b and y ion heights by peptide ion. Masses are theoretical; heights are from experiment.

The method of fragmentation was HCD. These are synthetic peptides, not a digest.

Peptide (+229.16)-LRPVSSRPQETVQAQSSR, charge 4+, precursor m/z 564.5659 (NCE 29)
676.3373, 100 <y6>; 548.2787, 96 <y5>; 569.9949, 96 <b13(3+)>
878.9504, 81 <y16(2+)>; 250.1813, 78 <b2(2+)>; 460.6034, 52 <b10(3+)>
593.6740, 52 <b14(3+)>; 636.3602, 44 <b15(3+)>; 175.1190, 41 <y1>
477.2416, 41 <y4>; 527.3088, 37 <b12(3+)>; 876.4534, 37 <y8>
349.1830, 33 <y3>; 775.4057, 30 <y7>; 780.8899, 30 <y14(2+)>
494.2860, 22 <b11(3+)>; 854.4888, 22 <b13(2+)>; 890.0074, 22 <b14(2+)>
665.3708, 19 <b16(3+)>; 790.4595, 19 <b12(2+)>; 586.3027, 15 <y16(3+)>
694.3815, 15 <b17(3+)>; 342.5521, 11 <b7(3+)>; 499.3554, 11 <b2>
513.3245, 11 <b7(2+)>; 561.8509, 11 <b8(2+)>; 615.8073, 11 <y11(2+)>
737.3738, 11 <y13(2+)>; 830.4241, 11 <y15(2+)>; 1005.4960, 11 <y9>
262.1510, 7 <y2>; 338.6723, 7 <y6(2+)>; 417.5892, 7 <b9(3+)>
1230.6073, 7 <y11>; 343.2543, 4 <b1>; 348.2419, 4 <b4(2+)>
374.9030, 4 <b8(3+)>; 740.9253, 4 <b11(2+)>

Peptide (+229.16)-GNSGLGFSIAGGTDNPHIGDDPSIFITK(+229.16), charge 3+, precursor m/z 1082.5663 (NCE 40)
949.4941, 100 <b8>; 1034.6448, 89 <y7>; 376.2757, 86 <y1>
477.3234, 81 <y2>; 715.3936, 71 <b6>; 658.3721, 62 <b5>
737.4759, 60 <y4>; 862.4620, 57 <b7>; 545.2881, 55 <b4>
1062.5781, 51 <b9>; 1133.6152, 43 <b10>; 590.4075, 40 <y3>
1321.7201, 29 <y10>; 1577.7758, 24 <b15>; 1463.7328, 22 <b14>
488.2666, 21 <b3>; 1190.6367, 19 <b11>; 401.2346, 18 <b2>
287.1917, 15 <b1>; 850.5599, 12 <y5>; 1149.6716, 11 <y8>
1434.8042, 10 <y11>; 906.4473, 9 <b17(2+)>; 1247.6582, 9 <b12>
937.5920, 7 <y6>; 1106.5271, 5 <b21(2+)>

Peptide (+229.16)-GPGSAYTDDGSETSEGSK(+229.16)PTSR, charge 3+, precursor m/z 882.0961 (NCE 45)
599.3350, 100 <b5>; 528.2979, 63 <b4>; 762.3984, 54 <b6>
460.2514, 52 <y4>; 287.1917, 51 <b1>; 175.1190, 39 <y1>
961.5628, 25 <y7>; 1093.4999, 25 <b9>; 978.4730, 23 <b8>
441.2659, 21 <b3>; 481.2850, 15 <y7(2+)>; 863.4460, 13 <b7>
262.1510, 12 <y2>; 1177.6375, 12 <y9>; 1278.6851, 12 <y10>
776.3942, 11 <y13(2+)>; 1090.6053, 10 <y8>; 639.8462, 9 <y10(2+)>
1150.5214, 9 <b10>; 1551.7812, 8 <y13>; 817.5093, 6 <y5>
589.3223, 5 <y9(2+)>; 1237.5535, 5 <b11>; 363.1987, 4 <y3>

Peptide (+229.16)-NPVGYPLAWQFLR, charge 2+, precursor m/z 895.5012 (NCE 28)
344.2131, 100 <b1>; 1446.7892, 72 <y12>; 1030.5833, 38 <y8>
760.4191, 36 <b5>; 540.3343, 20 <b3>; 1250.6681, 18 <y10>
597.3558, 15 <b4>; 1041.5930, 15 <b8>; 175.1190, 10 <y1>
441.2659, 8 <b2>; 723.8983, 8 <y12(2+)>; 1193.6466, 7 <y9>
820.4464, 4 <y6>; 970.5559, 4 <b7>; 1355.7310, 4 <b10>

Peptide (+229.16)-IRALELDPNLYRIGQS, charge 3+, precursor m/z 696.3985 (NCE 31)
520.8187, 100 <b7(2+)>; 1047.5582, 17 <y9>; 524.2827, 5 <y9(2+)>
406.7632, 4 <b5(2+)>; 626.3666, 4 <b9(2+)>; 682.9086, 3 <b10(2+)>
723.3784, 3 <y6>; 1040.6301, 3 <b7>; 463.3052, 2 <b6(2+)>
836.4625, 2 <y7>; 560.3151, 1 <y5>; 569.3451, 1 <b8(2+)>
950.5054, 1 <y8>

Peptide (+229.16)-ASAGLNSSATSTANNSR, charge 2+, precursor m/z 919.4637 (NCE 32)
301.2073, 100 <b1>; 388.2393, 75 <b2>; 459.2765, 69 <b3>
1537.7201, 66 <y16>; 516.2979, 63 <b4>; 1209.5454, 63 <y12>
629.3820, 62 <b5>; 1379.6510, 59 <y14>; 743.4249, 54 <b6>
1095.5026, 45 <y11>; 988.5261, 38 <b9>; 1450.6881, 37 <y15>
175.1190, 34 <y1>; 1008.4705, 34 <y10>; 1089.5737, 33 <b10>
830.4570, 31 <b7>; 850.4013, 31 <y8>; 917.4890, 31 <b8>
749.3536, 30 <y7>; 921.4385, 26 <y9>; 561.2739, 21 <y5>
1322.6295, 18 <y13>; 262.1510, 17 <y2>; 490.2368, 16 <y4>
1176.6058, 16 <b11>; 662.3217, 15 <y6>; 1663.8085, 14 <b16>
376.1939, 13 <y3>; 1348.6906, 13 <b13>; 1277.6534, 12 <b12>
1462.7335, 10 <b14>; 1576.7765, 4 <b15>

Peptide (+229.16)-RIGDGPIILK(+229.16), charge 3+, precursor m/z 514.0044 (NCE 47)
336.2055, 100 <b4(2+)>; 376.2757, 72 <y1>; 489.3598, 72 <y2>
413.2426, 67 <b6(2+)>; 671.4038, 37 <b4>; 364.7163, 35 <b5(2+)>
602.4438, 31 <y3>; 469.7847, 15 <b7(2+)>; 728.4252, 14 <b5>
193.6393, 11 <b1(2+)>; 386.2713, 10 <b1>; 556.3768, 7 <b3>
938.5621, 6 <b7>; 278.6920, 5 <b3(2+)>; 526.3267, 4 <b8(2+)>
715.5280, 4 <y4>; 825.4780, 3 <b6>; 869.6022, 3 <y6>
499.3554, 2 <b2>; 358.2676, 1 <y4(2+)>; 812.5807, 1 <y5>

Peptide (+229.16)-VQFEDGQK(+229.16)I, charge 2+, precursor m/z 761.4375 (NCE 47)
329.2386, 100 <b1>; 457.2972, 71 <b2>; 674.4398, 26 <y4>
489.3598, 23 <y2>; 848.4351, 22 <b5>; 604.3656, 13 <b3>
733.4082, 9 <b4>; 789.4668, 6 <y5>; 905.4566, 5 <b6>
617.4184, 4 <y3>; 918.5094, 3 <y6>; 1065.5778, 2 <y7>

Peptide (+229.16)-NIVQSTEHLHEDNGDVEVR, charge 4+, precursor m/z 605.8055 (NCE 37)
457.2972, 100 <b2>; 556.3656, 41 <b3>; 344.2131, 34 <b1>
274.1874, 29 <y2>; 502.2984, 27 <y4>; 788.3897, 14 <y7>
175.1190, 13 <y1>; 1169.5182, 13 <y10>; 403.2299, 12 <y3>
903.4166, 11 <y8>; 674.3468, 10 <y6>; 868.8953, 10 <y15(2+)>
684.4242, 9 <b4>; 569.8063, 7 <b8(2+)>; 617.3253, 7 <y5>
710.3342, 7 <y12(2+)>; 1032.4592, 7 <y9>; 585.2627, 4 <y10(2+)>
1001.5465, 4 <b7>; 626.3484, 3 <b9(2+)>; 694.8778, 3 <b10(2+)>
825.3793, 3 <y14(2+)>; 544.9442, 2 <b12(3+)>; 582.9584, 2 <b13(3+)>
640.3079, 2 <b15(3+)>; 1282.6022, 2 <y11>

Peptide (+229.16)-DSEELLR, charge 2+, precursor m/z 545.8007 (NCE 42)
175.1190, 100 <y1>; 690.3144, 99 <b4>; 561.2718, 42 <b3>
746.4043, 37 <y6>; 803.3984, 31 <b5>; 401.2871, 24 <y3>
345.1971, 23 <b1>; 530.3297, 15 <y4>; 432.2292, 12 <b2>
288.2030, 10 <y2>; 659.3723, 3 <y5>

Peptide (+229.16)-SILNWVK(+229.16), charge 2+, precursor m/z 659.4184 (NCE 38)
376.2757, 100 <y1>; 657.4133, 26 <b4>; 317.2022, 25 <b1>
430.2863, 23 <b2>; 475.3441, 17 <y2>; 543.3704, 15 <b3>
775.4664, 15 <y4>; 661.4235, 13 <y3>; 888.5505, 13 <y5>
843.4926, 12 <b5>; 1001.6345, 4 <y6>

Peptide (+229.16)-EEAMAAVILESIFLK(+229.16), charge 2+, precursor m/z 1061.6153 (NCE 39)
376.2757, 100 <y1>; 832.4072, 94 <b6>; 559.2925, 72 <b3>
761.3701, 67 <b5>; 931.4756, 65 <b7>; 488.2554, 63 <b2>
690.3330, 59 <b4>; 636.4282, 50 <y3>; 489.3598, 47 <y2>
359.2128, 40 <b1>; 1044.5597, 34 <b8>; 836.5443, 21 <y5>
1078.6710, 13 <y7>; 965.5869, 12 <y6>; 749.5123, 11 <y4>
1191.7550, 10 <y8>; 1157.6438, 9 <b9>; 1286.6864, 6 <b10>
1290.8235, 5 <y9>; 1361.8606, 4 <y10>; 1373.7184, 3 <b11>
1432.8977, 2 <y11>

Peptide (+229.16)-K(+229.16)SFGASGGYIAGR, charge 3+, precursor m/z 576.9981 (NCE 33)
657.3663, 100 <b9(2+)>; 575.8347, 98 <b8(2+)>; 175.1190, 78 <y1>
411.2679, 46 <b3(2+)>; 439.7787, 40 <b4(2+)>; 337.7337, 39 <b2(2+)>
475.2972, 35 <b5(2+)>; 294.2177, 33 <b1(2+)>; 713.9084, 27 <b10(2+)>
518.8132, 25 <b6(2+)>; 780.3999, 24 <y8>; 908.4584, 23 <y10>
693.3679, 20 <y7>; 547.3240, 18 <b7(2+)>; 303.1775, 17 <y3>
749.4269, 16 <b11(2+)>; 777.9377, 15 <b12(2+)>; 416.2616, 14 <y4>
1142.5588, 14 <y12>; 232.1404, 10 <y2>; 579.3250, 9 <y5>
636.3464, 9 <y6>; 851.4370, 8 <y9>; 1055.5269, 7 <y11>
587.4281, 6 <b1>; 674.4601, 2 <b2>; 949.5871, 2 <b5>
1150.6621, 2 <b8>; 1313.7255, 2 <b9>

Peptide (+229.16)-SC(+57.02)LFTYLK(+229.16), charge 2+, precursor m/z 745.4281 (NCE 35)
376.2757, 100 <y1>; 477.2329, 79 <b2>; 737.3854, 74 <b4>
590.3170, 73 <b3>; 838.4330, 70 <b5>; 489.3598, 58 <y2>
753.4708, 54 <y4>; 652.4232, 49 <y3>; 1001.4964, 47 <b6>
317.2022, 46 <b1>; 900.5392, 42 <y5>; 1114.5804, 32 <b7>
1013.6233, 16 <y6>; 1173.6539, 16 <y7>